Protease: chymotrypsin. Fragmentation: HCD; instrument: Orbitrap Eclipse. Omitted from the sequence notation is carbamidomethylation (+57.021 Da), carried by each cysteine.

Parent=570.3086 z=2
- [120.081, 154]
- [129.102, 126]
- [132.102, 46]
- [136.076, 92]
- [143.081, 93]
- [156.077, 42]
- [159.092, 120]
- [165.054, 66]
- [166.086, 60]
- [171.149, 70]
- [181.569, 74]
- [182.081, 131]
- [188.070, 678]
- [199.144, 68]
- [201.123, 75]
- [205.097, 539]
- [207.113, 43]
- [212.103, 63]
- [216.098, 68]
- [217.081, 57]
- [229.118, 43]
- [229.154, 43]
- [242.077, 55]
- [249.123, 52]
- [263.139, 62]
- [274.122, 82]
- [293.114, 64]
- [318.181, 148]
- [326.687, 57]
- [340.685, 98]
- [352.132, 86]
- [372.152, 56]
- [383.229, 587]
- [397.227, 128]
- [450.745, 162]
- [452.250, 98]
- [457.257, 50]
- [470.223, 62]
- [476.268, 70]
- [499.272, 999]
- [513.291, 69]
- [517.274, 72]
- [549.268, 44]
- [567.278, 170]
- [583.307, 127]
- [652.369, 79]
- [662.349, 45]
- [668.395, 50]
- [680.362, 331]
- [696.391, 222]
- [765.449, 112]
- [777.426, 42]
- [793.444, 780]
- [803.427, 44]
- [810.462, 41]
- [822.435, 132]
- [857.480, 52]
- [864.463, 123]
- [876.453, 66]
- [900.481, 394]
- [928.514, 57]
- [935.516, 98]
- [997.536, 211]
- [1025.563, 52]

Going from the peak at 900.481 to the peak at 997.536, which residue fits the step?
Observed difference: 97.055. Matching residue: proline (P). Residue mass: 97.053.

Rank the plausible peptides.
AAPPEKDILW
Est. probability: 99%

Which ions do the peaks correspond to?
{"b2": 143.081, "W immonium": 159.092, "y1": 205.097, "y2": 318.181, "y7++": 450.745, "PPEK internal": 452.250, "PEKD internal": 470.223, "y8++": 499.272, "PPEKD internal": 567.278, "PEKDI internal": 583.307, "PPEKDI internal": 680.362, "PEKDIL internal": 696.391, "y6": 803.427, "b8": 822.435, "y7": 900.481, "b9": 935.516, "y8": 997.536}

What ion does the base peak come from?
m/z 499.272: y8++, the last 8 residues (PPEKDILW), charge 2+.

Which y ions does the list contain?
y1, y2, y6, y7 and y8.